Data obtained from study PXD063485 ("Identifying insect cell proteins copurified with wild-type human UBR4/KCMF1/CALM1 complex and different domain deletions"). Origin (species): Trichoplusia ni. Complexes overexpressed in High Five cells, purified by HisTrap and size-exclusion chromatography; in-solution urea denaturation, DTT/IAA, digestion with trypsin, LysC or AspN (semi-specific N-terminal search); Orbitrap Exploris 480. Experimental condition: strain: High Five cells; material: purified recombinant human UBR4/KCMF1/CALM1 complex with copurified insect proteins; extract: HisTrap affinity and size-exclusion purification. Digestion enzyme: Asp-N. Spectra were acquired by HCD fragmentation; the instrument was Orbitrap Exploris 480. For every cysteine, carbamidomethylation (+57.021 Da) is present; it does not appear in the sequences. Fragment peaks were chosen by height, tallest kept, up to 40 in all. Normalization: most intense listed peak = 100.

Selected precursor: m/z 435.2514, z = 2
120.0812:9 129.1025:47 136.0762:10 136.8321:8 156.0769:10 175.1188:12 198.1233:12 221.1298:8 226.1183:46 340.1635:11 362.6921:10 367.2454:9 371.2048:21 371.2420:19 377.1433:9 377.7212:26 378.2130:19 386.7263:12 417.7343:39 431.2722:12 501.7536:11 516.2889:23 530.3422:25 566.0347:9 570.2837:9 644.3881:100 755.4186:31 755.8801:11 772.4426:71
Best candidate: PQNVQRK
Reliability: firm, 99%
Could also be: none in contention
Modifications: none; Theoretical neutral mass: 868.4879 Da; Backbone bonds with an ion: 4 of 6; Specificity: one end was not made by the enzyme; Residues whose order the peaks leave open: Q5-K7
Annotated peaks: 644.3881: y5, 772.4426: y6, 129.1025: y1-H2O, 226.1183: b2, 755.4186: y6-NH3, 530.3422: y4, 378.2130: y6-NH3 2+, 198.1233: a2, 431.2722: y3, 386.7263: y6 2+, 340.1635: b3